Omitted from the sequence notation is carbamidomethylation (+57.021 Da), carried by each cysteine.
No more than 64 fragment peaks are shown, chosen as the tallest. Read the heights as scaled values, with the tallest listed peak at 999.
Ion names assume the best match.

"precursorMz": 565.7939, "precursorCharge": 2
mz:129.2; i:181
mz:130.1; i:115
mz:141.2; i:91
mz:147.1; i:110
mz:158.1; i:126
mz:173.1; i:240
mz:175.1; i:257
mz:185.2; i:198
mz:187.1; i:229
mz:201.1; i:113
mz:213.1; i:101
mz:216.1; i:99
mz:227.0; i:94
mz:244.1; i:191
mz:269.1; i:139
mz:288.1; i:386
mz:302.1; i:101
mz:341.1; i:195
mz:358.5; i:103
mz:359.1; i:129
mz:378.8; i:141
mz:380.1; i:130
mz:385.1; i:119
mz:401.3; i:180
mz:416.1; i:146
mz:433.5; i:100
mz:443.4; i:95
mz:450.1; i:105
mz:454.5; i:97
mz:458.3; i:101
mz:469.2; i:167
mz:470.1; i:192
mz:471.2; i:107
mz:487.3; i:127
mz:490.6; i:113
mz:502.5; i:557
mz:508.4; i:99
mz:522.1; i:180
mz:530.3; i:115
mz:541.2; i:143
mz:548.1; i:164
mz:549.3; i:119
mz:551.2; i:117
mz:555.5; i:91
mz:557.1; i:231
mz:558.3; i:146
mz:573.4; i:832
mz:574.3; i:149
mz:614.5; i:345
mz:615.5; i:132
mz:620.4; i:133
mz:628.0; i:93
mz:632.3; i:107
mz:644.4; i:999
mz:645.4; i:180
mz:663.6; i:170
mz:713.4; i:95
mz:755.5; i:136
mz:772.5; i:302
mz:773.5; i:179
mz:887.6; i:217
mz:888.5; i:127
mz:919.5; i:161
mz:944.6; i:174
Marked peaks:
175.1,y1 +R
288.1,y2 +I
401.3,y3 +L
502.5,y4 +T
573.4,y5 +A
644.4,y6 +A
772.5,y7 +Q
887.6,y8 +D
944.6,y9 +G
187.1,b2 +AN[+0.9840]
244.1,b3 +G
359.1,b4 +D
487.3,b5 +Q
158.1,y1-NH3
755.5,y7-NH3
227.0,b3-NH3
341.1,b4-H2O
469.2,b5-H2O
541.2,b6-NH3
216.1,a3
530.3,y10++ or a6
557.1,p-H2O++
574.3,y5 iso1
645.4,y6 iso1
773.5,y7 iso1
888.5,y8 iso1
ID: AN[+0.9840]GDQAATLIR
ID confidence: secure, 98%
Alternative assignments: none
Modifications: deamidation on N2
Cleavages seen: 9 of 10
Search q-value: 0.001
Measured neutral mass: 1129.573 Da

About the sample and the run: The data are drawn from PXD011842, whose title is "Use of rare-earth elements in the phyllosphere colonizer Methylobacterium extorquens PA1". Species of origin: Methylorubrum extorquens PA1. Sample details: strain: PA1; material: bacterial cells; setting: in planta (Arabidopsis thaliana phyllosphere). Proteolytic enzyme: trypsin. Mass spectrometer Orbitrap Fusion, fragmentation HCD. Fragment masses are of low resolution, good to about 0.5 m/z.